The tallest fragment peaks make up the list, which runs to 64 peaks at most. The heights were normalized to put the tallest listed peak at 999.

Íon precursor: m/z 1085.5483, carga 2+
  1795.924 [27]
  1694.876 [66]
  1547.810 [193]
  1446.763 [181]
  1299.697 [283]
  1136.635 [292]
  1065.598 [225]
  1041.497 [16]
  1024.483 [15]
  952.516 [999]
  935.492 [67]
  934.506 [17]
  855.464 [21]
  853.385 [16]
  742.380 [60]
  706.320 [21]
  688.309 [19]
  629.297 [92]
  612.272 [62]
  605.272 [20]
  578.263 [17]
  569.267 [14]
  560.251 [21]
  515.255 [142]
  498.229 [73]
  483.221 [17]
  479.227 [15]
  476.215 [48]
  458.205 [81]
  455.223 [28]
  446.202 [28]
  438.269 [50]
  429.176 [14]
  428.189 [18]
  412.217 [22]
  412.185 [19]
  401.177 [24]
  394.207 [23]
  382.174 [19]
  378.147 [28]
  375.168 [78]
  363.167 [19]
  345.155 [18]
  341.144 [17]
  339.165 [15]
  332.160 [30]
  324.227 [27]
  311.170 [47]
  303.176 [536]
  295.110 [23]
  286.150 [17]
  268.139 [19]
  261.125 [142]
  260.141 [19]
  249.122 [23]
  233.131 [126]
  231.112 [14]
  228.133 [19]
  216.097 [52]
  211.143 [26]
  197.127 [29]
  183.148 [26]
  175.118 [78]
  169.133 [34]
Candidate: M(+15.99)LNTFTFYAIPILNPDGAR
Conf.: high, 99%
Runners-up: none
Mods: oxidation on M1
Elemental formula: C100H152N24O28S
Bond coverage: 15 of 18
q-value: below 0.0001
Organism: Flavobacterium johnsoniae
Measured neutral mass: 2169.082 Da
Order not fixed by the main ion series: M1-L2, P15-D16, G17-A18
Fragment ions: 175.118 -> y1, 303.176 -> y3, 515.255 -> y5, 629.297 -> y6, 742.380 -> y7, 855.464 -> y8, 952.516 -> y9, 1065.598 -> y10, 1136.635 -> y11, 1299.697 -> y12, 1446.763 -> y13, 1547.810 -> y14, 1694.876 -> y15, 1795.924 -> y16, 261.125 -> b2, 375.168 -> b3, 476.215 -> b4, 286.150 -> y3-NH3, 401.177 -> y4-NH3, 498.229 -> y5-NH3, 612.272 -> y6-NH3, 934.506 -> y9-H2O, 935.492 -> y9-NH3, 197.127 -> b2-CH4SO, 311.170 -> b3-CH4SO, 412.217 -> b4-CH4SO, 458.205 -> b4-H2O, 605.272 -> b5-H2O, 706.320 -> b6-H2O, 853.385 -> b7-H2O, 1041.497 -> b9-CH4SO, 233.131 -> a2, 183.148 -> internal-IP-CO, 211.143 -> internal-IP, 216.097 -> internal-NT, 228.133 -> internal-LN, 231.112 -> internal-TF-H2O, 249.122 -> internal-TF, 324.227 -> internal-IPI, 341.144 -> internal-PDGA, 345.155 -> internal-NTF-H2O, 363.167 -> internal-NTF, 382.174 -> internal-FYA, 412.185 -> internal-TFY, 438.269 -> internal-PILN, 483.221 -> internal-TFYA

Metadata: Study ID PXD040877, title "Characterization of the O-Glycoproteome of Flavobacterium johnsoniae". The sample analysed here came from Flavobacterium johnsoniae UW101. Recorded for this sample: strain: UW101; material: soluble fraction; extract: SDS-PAGE gel bands, trypsin digest. The digestion used trypsin. Acquisition was done on Orbitrap Fusion Lumos.